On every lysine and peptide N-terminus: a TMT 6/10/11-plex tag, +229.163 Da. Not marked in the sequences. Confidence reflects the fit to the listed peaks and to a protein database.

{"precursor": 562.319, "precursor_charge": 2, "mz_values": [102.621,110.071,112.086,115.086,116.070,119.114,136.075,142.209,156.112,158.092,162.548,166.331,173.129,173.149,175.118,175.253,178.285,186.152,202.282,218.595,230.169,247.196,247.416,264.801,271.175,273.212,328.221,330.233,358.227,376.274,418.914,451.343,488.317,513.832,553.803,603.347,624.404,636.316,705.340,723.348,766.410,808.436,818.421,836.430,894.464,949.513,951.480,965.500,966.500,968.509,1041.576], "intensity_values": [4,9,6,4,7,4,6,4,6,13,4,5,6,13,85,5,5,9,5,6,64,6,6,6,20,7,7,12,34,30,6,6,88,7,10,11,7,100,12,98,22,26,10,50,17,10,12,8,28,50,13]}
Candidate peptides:
* QYDSILR, probability 0.50
* QYDSLLR, probability 0.50
Measured neutral mass: 1122.623 Da
Fragment annotation (first sequence):
112.086	imm(R-NH3)
136.075	imm(Y)
158.092	y1-NH3
175.118	y1
230.169	intact tag
271.175	y2-NH3
330.233	a1
358.227	b1
488.317	y4
553.803	precursor-NH3^2+
603.347	y5
636.316	b3
705.340	b4-H2O
723.348	b4
766.410	y6
808.436	a5
818.421	b5-H2O
836.430	b5
949.513	b6

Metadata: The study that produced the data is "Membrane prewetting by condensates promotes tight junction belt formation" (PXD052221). Origin (species): Canis lupus familiaris. Experimental condition: strain: MDCK-II. Peptides were produced with trypsin as the protease. The peptides were measured on Orbitrap Fusion Lumos.